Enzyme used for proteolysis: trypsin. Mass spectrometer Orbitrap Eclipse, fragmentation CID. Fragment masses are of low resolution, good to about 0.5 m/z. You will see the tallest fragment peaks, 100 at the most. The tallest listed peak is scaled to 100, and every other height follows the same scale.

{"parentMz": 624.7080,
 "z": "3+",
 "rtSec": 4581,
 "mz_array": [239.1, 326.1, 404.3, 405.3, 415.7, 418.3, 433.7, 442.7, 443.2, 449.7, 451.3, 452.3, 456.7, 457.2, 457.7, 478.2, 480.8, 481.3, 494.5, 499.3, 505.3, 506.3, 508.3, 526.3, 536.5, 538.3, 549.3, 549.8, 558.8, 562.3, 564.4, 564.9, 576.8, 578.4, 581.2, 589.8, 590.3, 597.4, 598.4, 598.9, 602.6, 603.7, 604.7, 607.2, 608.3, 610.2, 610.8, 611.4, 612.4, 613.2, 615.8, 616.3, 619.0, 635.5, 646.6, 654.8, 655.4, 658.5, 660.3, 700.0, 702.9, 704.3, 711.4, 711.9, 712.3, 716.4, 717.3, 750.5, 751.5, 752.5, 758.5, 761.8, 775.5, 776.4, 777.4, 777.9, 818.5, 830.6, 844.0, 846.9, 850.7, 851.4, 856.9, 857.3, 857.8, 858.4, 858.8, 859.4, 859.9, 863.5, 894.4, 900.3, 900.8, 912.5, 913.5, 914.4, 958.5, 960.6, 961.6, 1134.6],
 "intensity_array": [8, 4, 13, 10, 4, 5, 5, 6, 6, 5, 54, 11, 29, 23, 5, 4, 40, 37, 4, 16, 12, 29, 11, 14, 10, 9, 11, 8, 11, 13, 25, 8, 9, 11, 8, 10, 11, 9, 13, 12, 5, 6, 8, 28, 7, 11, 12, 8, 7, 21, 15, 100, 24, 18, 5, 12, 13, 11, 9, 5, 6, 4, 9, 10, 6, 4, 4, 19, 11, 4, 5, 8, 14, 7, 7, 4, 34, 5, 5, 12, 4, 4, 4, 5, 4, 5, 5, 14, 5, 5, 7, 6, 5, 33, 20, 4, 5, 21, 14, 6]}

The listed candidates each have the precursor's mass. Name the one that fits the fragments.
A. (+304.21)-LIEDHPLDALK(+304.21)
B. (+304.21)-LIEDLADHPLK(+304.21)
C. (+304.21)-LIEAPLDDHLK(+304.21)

Answer: A

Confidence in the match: secure, 99%
Ions assigned: 418.3 = b1, 451.3 = y1, 452.3 = y1 iso1, 456.7 = b5++, 480.8 = y6++, 505.3 = b6++, 549.3 = y7++, 562.3 = b7++, 564.4 = y2, 635.5 = y3, 654.8 = b9++, 711.4 = b10++, 750.5 = y4, 751.5 = y4 iso1, 775.5 = b4, 776.4 = b4 iso1, 863.5 = y5, 912.5 = b5, 913.5 = b5 iso1, 960.6 = y6, 961.6 = y6 iso1